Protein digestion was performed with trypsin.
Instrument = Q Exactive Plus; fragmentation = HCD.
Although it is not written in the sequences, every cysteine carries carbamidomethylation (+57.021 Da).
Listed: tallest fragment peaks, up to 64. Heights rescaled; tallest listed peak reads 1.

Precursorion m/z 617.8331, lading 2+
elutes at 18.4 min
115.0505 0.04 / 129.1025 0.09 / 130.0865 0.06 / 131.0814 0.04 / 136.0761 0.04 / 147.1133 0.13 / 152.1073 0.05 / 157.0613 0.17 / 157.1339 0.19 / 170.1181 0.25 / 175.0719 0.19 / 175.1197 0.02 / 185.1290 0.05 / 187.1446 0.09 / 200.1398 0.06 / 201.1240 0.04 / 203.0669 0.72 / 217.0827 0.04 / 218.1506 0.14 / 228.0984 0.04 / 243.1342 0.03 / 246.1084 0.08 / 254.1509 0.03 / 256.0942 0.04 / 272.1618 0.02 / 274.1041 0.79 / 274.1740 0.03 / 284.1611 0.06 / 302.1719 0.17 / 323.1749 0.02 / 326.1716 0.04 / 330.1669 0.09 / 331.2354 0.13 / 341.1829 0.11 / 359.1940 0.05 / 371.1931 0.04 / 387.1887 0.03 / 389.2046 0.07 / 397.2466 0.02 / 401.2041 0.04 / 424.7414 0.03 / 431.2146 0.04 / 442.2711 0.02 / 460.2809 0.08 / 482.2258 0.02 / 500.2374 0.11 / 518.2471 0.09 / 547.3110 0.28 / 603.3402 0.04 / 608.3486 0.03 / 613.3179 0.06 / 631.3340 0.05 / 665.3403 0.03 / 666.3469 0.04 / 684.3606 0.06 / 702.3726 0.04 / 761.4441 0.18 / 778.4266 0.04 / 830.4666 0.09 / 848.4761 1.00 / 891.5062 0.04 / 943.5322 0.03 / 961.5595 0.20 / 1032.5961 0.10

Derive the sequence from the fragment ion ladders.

A neutral mass of 1233.652 Da follows from the precursor at m/z 617.8331 with charge 2+.

y series read C-terminus first; origin at water plus a proton (19.018):
y1 147.1133: +128.0955 = K
y2 218.1506: +71.0373 = A
y3 331.2354: +113.0848 = L/I
y4 460.2809: +129.0455 = E
y5 547.3110: +87.0301 = S
y? 761.4441: +214.1331 = a mass that would fit L/I + T
y? 848.4761: +87.0320 = S
y? 961.5595: +113.0834 = L/I
y? 1032.5961: +71.0366 = A
Difference between MH+ and the last y ion: 202.06 = a mass that would fit A + M, or D + S

b series, N-terminal residue first, counted from a proton (1.007):
b2 203.0669: +202.0596 = a mass that would fit A + M, or D + S
b3 274.1041: +71.0372 = A
b4 387.1887: +113.0846 = L/I

The steps fix {202.0596}ALS{214.1331}SELAK, where a mass stands for residues that they leave open. Leu and Ile weigh the same, so both are written L.

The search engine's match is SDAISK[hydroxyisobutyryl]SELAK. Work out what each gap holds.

- SD: calculated 202.059, observed 202.0596
- K[hydroxyisobutyryl]: calculated 214.132, observed 214.1331
The peptide's calculated mass is 1233.645 Da.

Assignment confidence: highly likely
Annotation:
* 147.1133 = y1+ +K
* 218.1506 = y2+ +A
* 331.2354 = y3+ +L
* 460.2809 = y4+ +E
* 547.3110 = y5+ +S
* 761.4441 = y6+ +K[hydroxyisobutyryl]
* 848.4761 = y7+ +S
* 424.7414 = y7++
* 961.5595 = y8+ +I
* 1032.5961 = y9+ +A
* 203.0669 = b2+ +SD
* 274.1041 = b3+ +A
* 387.1887 = b4+ +I
* 129.1025 = y1-H2O+
* 130.0865 = y1-NH3+
* 200.1398 = y2-H2O+
* 201.1240 = y2-NH3+
* 442.2711 = y4-H2O+
* 830.4666 = y7-H2O+
* 256.0942 = b3-H2O+
* 175.0719 = a2+
* 246.1084 = a3+
* 359.1940 = a4+
* 157.1339 = AI-CO internal
* 185.1290 = AI internal
* 217.0827 = SE internal
* 243.1342 = EL internal
* 254.1509 = AIS-H2O internal
* 272.1618 = AIS internal
* 284.1611 = SK[hydroxyisobutyryl]-H2O internal
* 302.1719 = SK[hydroxyisobutyryl] internal
* 330.1669 = SEL internal
* 371.1931 = SK[hydroxyisobutyryl]S-H2O internal
* 389.2046 = SK[hydroxyisobutyryl]S internal
* 401.2041 = SELA internal
* 431.2146 = K[hydroxyisobutyryl]SE internal
* 518.2471 = SK[hydroxyisobutyryl]SE internal